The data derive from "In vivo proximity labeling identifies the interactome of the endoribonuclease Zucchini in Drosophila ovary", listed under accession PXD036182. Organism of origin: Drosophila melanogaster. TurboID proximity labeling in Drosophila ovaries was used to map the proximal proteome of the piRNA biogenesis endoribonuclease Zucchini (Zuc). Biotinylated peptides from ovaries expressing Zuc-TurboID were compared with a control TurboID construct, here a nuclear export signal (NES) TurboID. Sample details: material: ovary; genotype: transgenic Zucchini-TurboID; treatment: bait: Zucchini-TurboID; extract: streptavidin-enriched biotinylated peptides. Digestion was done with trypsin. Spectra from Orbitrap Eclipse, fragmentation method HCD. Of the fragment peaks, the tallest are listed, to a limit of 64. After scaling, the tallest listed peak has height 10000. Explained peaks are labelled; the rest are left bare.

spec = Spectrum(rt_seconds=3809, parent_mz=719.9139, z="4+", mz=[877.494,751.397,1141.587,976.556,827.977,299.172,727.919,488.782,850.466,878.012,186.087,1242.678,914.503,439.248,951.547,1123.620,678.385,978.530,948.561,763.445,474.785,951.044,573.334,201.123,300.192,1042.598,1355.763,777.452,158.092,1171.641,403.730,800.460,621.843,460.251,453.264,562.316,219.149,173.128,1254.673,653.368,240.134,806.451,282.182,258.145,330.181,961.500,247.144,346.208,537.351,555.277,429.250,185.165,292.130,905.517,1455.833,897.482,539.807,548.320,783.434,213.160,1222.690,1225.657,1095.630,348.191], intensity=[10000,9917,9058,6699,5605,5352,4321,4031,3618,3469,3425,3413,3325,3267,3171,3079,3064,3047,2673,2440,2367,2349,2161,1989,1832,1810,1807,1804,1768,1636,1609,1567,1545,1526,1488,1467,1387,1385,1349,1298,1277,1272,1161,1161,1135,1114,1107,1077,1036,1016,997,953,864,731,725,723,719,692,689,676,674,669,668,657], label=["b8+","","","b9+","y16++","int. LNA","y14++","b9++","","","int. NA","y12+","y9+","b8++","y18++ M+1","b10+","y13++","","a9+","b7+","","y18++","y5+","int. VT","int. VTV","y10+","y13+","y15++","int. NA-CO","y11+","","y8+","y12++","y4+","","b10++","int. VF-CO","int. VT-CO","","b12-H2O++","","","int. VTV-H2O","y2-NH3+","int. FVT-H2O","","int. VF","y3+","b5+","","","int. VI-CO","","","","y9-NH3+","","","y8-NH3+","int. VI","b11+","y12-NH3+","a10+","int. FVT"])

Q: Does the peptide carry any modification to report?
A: No, there is none to report.

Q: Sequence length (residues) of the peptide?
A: Residue count: 27.

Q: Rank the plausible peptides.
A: APVRLPENVFVTVVIAEKNAGVLNAQK
Confidence: almost certain, 99%